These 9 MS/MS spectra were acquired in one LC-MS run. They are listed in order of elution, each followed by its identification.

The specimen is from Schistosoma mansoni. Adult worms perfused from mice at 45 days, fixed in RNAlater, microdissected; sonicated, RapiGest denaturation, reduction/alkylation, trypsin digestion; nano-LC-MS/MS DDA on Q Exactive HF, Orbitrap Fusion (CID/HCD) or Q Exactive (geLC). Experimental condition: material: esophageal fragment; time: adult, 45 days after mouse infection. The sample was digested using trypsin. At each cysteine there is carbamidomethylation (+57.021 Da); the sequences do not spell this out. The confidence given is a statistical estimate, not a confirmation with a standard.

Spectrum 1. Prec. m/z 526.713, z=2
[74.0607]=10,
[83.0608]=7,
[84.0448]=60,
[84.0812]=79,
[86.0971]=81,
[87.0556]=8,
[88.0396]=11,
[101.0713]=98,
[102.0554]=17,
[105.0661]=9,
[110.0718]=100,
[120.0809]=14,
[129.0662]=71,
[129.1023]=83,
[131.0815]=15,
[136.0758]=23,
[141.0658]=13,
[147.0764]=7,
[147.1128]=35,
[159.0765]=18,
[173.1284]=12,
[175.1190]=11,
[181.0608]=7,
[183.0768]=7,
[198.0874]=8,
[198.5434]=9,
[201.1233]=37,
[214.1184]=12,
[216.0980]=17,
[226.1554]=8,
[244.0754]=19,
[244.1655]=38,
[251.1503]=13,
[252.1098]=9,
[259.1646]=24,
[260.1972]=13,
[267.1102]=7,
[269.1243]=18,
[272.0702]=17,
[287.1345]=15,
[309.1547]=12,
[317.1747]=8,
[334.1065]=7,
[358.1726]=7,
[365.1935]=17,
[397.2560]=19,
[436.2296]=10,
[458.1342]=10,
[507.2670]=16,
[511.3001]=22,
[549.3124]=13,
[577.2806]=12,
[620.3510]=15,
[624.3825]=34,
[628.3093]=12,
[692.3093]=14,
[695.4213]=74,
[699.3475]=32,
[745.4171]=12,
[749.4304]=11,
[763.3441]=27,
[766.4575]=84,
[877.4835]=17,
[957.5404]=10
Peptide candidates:
1. ECADM(ox)WPK - 0.90
PTMs: oxidation on M5
Calculated mass: 1051.4103 Da
Source protein: Large ribosomal subunit protein uL14 (G4V5P5)
Observed mass: 1051.411 Da
Assignments:
147.1128: y1
244.1655: y2
577.2806: y4
692.3093: y5
763.3441: y6
129.1023: y1-H2O
226.1554: y2-H2O
628.3093: y5-CH4SO
699.3475: y6-CH4SO
272.0702: b2-H2O
458.1342: b4-H2O
102.0554: a1
84.0448: imm E-H2O
84.0812: imm K-NH3
88.0396: imm D

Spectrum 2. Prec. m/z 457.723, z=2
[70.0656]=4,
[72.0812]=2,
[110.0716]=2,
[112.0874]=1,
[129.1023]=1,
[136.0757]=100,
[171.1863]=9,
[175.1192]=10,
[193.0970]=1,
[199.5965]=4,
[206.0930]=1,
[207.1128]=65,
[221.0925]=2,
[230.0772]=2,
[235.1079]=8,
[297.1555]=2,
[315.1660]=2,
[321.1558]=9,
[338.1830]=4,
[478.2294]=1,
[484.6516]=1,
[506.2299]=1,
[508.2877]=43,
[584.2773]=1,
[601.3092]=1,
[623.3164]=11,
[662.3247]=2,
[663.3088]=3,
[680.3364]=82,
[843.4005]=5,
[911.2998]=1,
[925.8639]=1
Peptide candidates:
1. AYGDGLYR - 0.99
PTMs: none
Calculated mass: 913.4294 Da
Observed mass: 913.431 Da
Assignments:
175.1192: y1
338.1830: y2
508.2877: y4
623.3164: y5
680.3364: y6
843.4005: y7
235.1079: b2
321.1558: y2-NH3
662.3247: y6-H2O
663.3088: y6-NH3
207.1128: a2
193.0970: internal YG-CO
221.0925: internal YG
230.0772: internal GDG
112.0874: imm R-NH3
136.0757: imm Y

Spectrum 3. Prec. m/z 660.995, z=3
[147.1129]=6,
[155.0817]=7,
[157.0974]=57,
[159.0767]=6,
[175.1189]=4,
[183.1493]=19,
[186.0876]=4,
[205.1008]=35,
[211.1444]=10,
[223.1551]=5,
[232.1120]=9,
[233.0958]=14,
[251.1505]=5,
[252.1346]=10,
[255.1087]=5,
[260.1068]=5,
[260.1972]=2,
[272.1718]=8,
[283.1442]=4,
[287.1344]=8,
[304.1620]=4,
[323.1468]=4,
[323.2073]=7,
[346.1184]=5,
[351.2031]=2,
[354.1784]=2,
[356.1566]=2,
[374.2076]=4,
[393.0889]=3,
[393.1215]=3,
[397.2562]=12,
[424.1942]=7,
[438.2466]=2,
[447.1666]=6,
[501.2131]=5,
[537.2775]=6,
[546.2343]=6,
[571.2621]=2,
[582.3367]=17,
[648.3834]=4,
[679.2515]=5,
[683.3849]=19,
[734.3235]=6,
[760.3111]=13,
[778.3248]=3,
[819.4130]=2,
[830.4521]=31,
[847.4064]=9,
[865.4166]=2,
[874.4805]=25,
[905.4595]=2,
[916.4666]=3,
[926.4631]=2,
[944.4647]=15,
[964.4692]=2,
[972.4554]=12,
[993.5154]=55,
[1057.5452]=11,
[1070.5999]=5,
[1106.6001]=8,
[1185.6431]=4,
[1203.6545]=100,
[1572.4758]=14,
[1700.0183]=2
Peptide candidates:
1. TMTGQCVPIYFTGQHIK - 0.99
PTMs: only the fixed ones
Calculated mass: 1979.9597 Da
Observed mass: 1979.963 Da
Assignments:
147.1129: y1
260.1972: y2
397.2562: y3
582.3367: y5
683.3849: y6
830.4521: y7
993.5154: y8
1106.6001: y9
1203.6545: y10
233.0958: b2
679.2515: b6
778.3248: b7
1185.6431: y10-H2O
501.2131: b5-H2O
760.3111: b7-H2O
205.1008: a2
159.0767: internal TG
183.1493: internal PI-CO
186.0876: internal GQ
211.1444: internal PI
223.1551: internal HI-CO
232.1120: internal CV-CO
251.1505: internal HI
260.1068: internal CV
287.1344: internal TGQ
323.1468: internal GQH
346.1184: internal GQC
374.2076: internal PIY
424.1942: internal TGQH
447.1666: internal TGQC

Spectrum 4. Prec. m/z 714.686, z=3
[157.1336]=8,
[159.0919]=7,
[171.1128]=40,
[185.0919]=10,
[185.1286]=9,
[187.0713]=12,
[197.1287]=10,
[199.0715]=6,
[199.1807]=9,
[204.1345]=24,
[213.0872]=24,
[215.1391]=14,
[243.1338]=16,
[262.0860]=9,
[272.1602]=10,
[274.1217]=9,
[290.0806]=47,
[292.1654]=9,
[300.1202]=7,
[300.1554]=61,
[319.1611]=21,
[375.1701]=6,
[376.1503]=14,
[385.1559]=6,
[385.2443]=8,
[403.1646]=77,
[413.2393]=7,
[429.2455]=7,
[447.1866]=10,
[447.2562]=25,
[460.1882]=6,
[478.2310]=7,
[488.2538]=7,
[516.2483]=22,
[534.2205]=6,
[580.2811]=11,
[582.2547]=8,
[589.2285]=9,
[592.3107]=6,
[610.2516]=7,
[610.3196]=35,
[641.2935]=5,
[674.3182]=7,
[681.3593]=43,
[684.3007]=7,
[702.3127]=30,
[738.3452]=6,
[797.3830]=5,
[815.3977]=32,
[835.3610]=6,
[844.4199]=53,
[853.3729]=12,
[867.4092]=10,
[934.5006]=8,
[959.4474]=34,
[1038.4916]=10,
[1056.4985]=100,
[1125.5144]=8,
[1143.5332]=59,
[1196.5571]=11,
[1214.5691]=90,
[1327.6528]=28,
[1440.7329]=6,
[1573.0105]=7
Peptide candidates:
1. LGEICELIASPDYAYKDGK - 0.99
PTMs: only the fixed ones
Calculated mass: 2141.0351 Da
Observed mass: 2141.036 Da
Assignments:
204.1345: y2
319.1611: y3
447.2562: y4
610.3196: y5
681.3593: y6
844.4199: y7
959.4474: y8
1056.4985: y9
1143.5332: y10
1214.5691: y11
1327.6528: y12
1440.7329: y13
171.1128: b2
300.1554: b3
413.2393: b4
702.3127: b6
815.3977: b7
429.2455: y4-H2O
592.3107: y5-H2O
1038.4916: y9-H2O
1125.5144: y10-H2O
1196.5571: y11-H2O
684.3007: b6-H2O
797.3830: b7-H2O
272.1602: a3
385.2443: a4
674.3182: a6
157.1336: internal IA-CO
185.0919: internal SP
185.1286: internal IA
187.0713: internal GE
213.0872: internal PD
215.1391: internal EI-CO
243.1338: internal EI
262.0860: internal CE-CO
274.1217: internal IC
290.0806: internal CE
292.1654: internal YK
300.1202: internal SPD
376.1503: internal PDY
385.1559: internal EIC-H2O
403.1646: internal EIC
447.1866: internal PDYA
460.1882: internal GEIC
478.2310: internal AYKD
516.2483: internal ICEL
610.2516: internal PDYAY
738.3452: internal PDYAYK

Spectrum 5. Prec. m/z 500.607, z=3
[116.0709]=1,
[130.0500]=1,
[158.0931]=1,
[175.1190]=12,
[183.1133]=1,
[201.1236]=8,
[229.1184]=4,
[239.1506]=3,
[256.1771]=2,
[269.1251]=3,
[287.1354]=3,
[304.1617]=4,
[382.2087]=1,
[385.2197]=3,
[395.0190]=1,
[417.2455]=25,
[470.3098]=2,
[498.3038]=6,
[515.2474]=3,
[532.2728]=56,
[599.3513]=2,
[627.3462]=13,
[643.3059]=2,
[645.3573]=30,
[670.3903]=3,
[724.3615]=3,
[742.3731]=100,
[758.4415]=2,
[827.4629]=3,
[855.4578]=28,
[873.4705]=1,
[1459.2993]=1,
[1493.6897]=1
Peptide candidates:
1. VRELEDLLDLER - 0.99
PTMs: none
Calculated mass: 1498.7991 Da
Observed mass: 1498.799 Da
Assignments:
175.1190: y1
304.1617: y2
417.2455: y3
532.2728: y4
645.3573: y5
758.4415: y6
873.4705: y7
256.1771: b2
385.2197: b3
498.3038: b4
627.3462: b5
742.3731: b6
855.4578: b7
158.0931: y1-NH3
287.1354: y2-NH3
515.2474: y4-NH3
239.1506: b2-NH3
724.3615: b6-H2O
470.3098: a4
599.3513: a5
827.4629: a7
201.1236: internal DL-CO
229.1184: internal DL

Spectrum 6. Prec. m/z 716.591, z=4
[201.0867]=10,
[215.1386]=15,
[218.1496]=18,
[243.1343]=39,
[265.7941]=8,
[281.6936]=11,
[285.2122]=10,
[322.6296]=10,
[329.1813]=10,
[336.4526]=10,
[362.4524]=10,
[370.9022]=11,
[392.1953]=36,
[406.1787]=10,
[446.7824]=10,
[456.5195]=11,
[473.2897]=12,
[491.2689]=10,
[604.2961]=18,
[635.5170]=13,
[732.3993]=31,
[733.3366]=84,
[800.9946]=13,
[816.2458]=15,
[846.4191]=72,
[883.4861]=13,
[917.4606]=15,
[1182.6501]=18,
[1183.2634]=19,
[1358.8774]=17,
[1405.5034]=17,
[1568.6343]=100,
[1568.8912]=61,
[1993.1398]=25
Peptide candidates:
1. LEM(ox)EKEELQAALEEAESALEQEEAK - 0.90
PTMs: oxidation on M3
Calculated mass: 2862.3328 Da
Observed mass: 2862.335 Da
Assignments:
218.1496: y2
604.2961: y5
733.3366: y6
846.4191: y7
917.4606: y8
243.1343: b2
329.1813: y3-H2O
215.1386: a2

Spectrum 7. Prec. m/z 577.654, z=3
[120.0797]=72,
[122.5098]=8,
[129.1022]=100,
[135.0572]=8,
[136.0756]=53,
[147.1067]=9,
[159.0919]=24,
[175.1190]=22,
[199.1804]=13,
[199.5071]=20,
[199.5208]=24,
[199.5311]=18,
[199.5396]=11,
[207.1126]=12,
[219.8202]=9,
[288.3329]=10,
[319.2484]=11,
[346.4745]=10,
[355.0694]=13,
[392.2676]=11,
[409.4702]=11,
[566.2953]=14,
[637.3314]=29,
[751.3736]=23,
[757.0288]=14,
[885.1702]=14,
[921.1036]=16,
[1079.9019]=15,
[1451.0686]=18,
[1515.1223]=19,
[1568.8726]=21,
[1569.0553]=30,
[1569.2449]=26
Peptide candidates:
1. NGQILVELINAVYER - 0.90
PTMs: none
Calculated mass: 1729.9363 Da
Source protein: Calponin (A0A3Q0KL35)
Observed mass: 1729.940 Da
Assignments:
175.1190: y1
566.2953: y4
637.3314: y5
751.3736: y6
136.0756: imm Y

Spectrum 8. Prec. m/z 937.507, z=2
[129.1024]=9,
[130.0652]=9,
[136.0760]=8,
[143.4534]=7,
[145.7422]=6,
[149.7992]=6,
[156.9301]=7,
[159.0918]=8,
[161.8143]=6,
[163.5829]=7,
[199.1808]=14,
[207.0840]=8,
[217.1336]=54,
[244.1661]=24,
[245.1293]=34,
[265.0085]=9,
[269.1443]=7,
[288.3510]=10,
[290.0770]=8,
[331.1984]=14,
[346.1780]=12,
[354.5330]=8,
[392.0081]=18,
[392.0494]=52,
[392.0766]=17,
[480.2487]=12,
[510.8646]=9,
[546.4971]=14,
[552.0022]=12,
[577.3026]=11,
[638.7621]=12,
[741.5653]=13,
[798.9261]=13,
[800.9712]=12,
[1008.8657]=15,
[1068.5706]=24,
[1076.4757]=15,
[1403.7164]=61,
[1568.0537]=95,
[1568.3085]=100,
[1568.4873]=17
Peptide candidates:
1. LLPFTSFFNTLYVSPK - 0.90
PTMs: none
Calculated mass: 1873.0026 Da
Observed mass: 1872.999 Da
Assignments:
244.1661: y2
331.1984: y3
1068.5706: y9
1403.7164: y12
129.1024: y1-H2O
199.1808: a2
136.0760: imm Y

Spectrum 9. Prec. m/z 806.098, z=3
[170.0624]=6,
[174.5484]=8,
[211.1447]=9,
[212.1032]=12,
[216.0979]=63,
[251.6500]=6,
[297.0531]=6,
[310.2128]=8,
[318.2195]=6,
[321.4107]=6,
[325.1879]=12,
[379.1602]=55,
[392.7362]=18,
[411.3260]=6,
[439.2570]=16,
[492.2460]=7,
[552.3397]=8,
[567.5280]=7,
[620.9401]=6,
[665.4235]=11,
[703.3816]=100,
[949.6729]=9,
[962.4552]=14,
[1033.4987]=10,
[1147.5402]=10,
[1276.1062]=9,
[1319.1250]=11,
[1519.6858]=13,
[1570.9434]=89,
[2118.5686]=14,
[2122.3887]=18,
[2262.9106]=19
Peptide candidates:
1. TNYLPIVELLLNAGSDPNIMTK - 0.90
PTMs: none
Calculated mass: 2415.2719 Da
Observed mass: 2415.272 Da
Assignments:
703.3816: y6
962.4552: y9
1033.4987: y10
1147.5402: y11
216.0979: b2
379.1602: b3
492.2460: b4
211.1447: internal LP
212.1032: internal PN
310.2128: internal PIV
325.1879: internal PNI
439.2570: internal PIVE
552.3397: internal PIVEL
665.4235: internal PIVELL